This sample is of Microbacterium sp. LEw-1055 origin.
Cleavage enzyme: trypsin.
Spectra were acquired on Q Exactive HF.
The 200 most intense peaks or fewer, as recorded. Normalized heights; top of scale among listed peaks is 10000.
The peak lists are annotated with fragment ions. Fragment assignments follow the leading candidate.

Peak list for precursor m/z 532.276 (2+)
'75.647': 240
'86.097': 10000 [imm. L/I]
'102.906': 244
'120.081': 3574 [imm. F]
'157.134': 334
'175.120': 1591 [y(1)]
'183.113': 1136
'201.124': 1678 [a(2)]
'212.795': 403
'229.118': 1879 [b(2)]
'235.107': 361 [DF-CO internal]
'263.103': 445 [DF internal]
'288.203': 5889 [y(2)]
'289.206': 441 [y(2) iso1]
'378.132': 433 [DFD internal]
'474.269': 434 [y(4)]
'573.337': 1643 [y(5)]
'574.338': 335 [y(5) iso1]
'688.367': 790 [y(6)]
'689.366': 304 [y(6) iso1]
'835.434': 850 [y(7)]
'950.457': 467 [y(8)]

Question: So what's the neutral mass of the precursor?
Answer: The value is 1062.537 Da, the product of (m/z − 1.00728) and 2.

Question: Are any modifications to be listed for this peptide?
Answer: No, none to report.

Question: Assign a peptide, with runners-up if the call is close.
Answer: IDFDVADLR, almost certain